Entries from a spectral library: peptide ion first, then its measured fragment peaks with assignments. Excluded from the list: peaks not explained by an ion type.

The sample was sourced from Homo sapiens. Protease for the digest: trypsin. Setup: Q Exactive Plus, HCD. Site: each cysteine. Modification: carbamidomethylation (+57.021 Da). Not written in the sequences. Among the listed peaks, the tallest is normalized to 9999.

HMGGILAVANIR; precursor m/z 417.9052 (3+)
-----
110.071[4575] Imm-H
158.092[1155] y1-NH3
175.119[6069] y1
269.106[2707] b2
271.176[972] y2-NH3
288.203[930] y2
383.150[1924] b4
385.219[799] y3-NH3
402.245[1775] y3
468.238[3222] a5
473.282[9999] y4
496.233[6742] b5
572.351[5903] y5
581.321[773] a6
609.317[3332] b6
643.387[5112] y6
680.353[1612] b7
-----
Confidence: confident, 99%

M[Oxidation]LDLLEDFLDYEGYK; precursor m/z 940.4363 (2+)
-----
120.081[2270] Imm-F
129.102[1730] y1-H2O
136.076[2514] Imm-Y
147.113[2890] y1
197.128[1908] b2-CH4SO
233.132[8295] a2
261.127[7172] b2
367.198[3274] y3
376.152[9999] b3
376.187[1113] internal-DFL
478.227[1522] y4-H2O
489.237[2934] b4
496.239[1202] y4
659.301[3667] y5
774.323[2047] y6
1034.477[1778] y8
1278.541[3132] y10
1391.628[1382] y11
-----
Confidence: confident, 99%

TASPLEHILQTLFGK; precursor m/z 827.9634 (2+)
-----
101.072[1276] Imm-Q
110.071[2327] Imm-H
120.081[9999] Imm-F
129.102[4555] y1-H2O
130.087[1987] y1-NH3
145.097[3161] a2
147.113[2976] y1
173.092[4618] b2
183.149[2051] internal-PL-CO
185.092[1024] internal-SP
186.124[1627] y2-H2O
187.145[2156] internal-TL-CO
197.129[824] internal-TL-H2O
204.134[7835] y2
211.143[2081] internal-PL
215.140[1923] internal-TL
233.165[858] internal-LF-CO
260.125[977] b3
261.160[899] internal-LF
340.188[2012] internal-PLE
351.202[6310] y3
464.289[2184] y4
477.248[809] internal-PLEH
492.293[921] internal-HILQ
528.814[968] y9++
565.332[1707] y5
590.330[1360] internal-PLEHI
593.339[782] y10++
599.301[869] b6
693.393[1309] y6
698.403[4876] y12++
703.412[1438] internal-PLEHIL
736.355[2627] b7
741.918[2085] y13++
806.478[4193] y7
849.449[1990] b8
919.565[2653] y8
962.522[1536] b9
1056.624[4372] y9
1090.581[868] b10
1167.642[987] y10-H2O
1173.630[1923] b11-H2O
1185.655[1510] y10
1286.692[933] b12-H2O
1395.784[1295] y12
-----
Confidence: confident, 99%